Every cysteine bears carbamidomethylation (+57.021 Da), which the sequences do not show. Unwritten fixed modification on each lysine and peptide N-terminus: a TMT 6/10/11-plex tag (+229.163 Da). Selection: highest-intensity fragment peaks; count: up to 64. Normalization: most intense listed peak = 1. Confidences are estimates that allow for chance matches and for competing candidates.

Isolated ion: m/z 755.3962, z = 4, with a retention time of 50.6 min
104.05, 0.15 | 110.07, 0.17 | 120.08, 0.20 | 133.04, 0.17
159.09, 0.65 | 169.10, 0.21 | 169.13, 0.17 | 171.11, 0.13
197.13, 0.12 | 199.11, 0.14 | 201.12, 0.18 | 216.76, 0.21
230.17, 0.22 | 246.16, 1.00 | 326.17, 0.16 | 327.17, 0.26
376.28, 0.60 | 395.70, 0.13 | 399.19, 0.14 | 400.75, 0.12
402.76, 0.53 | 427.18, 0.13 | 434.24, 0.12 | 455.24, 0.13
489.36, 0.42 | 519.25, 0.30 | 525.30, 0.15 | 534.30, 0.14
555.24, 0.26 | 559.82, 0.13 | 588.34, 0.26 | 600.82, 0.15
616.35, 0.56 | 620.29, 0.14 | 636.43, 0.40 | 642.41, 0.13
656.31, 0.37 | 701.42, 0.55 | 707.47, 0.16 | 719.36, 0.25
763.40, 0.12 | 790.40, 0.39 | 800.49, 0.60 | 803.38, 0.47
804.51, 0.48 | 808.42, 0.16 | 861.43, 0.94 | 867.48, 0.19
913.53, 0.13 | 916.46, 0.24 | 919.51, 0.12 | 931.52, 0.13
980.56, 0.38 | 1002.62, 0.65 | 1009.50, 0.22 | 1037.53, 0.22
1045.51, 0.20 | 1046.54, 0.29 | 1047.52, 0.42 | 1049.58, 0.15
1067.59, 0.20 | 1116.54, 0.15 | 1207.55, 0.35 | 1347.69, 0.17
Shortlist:
1. TCEVAAWCPVENDVGVPTPAFLK (99%)
Modified residues: only the fixed ones | Monoisotopic mass: 3017.5396 Da | Mass error: +5.3 ppm | Matched intensity: 41% | Bond coverage: 12 of 22 | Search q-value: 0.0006 | From protein: P2X purinoceptor 4 (P2rx4, P51577) | Position in protein: 158-180 | Protein's organism: Rattus norvegicus | Precursor neutral mass: 3017.556 Da
Ions assigned: 861.43 (b6), 1002.62 (y7), 159.09 (immonium W), 376.28 (y1), 402.76 (y5++), 804.51 (y5), 489.36 (y2), 1047.52 (b7), 636.43 (y3), 790.40 (b5), 1207.55 (b8), 555.24 (int. PVEND), 719.36 (b4), 230.17 (intact tag), 120.08 (immonium F), 133.04 (immonium C(cam)), 707.47 (y4), 326.17 (int. PVE), 620.29 (b3)

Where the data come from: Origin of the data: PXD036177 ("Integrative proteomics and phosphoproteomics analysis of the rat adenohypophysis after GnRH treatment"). The material is from Rattus norvegicus. The sample: material: adenohypophysis; multiplexed conditions: negative control and GnRH (gonadorelin) treated. Digestion was done with trypsin. MS/MS on Q Exactive HF, fragmentation by HCD.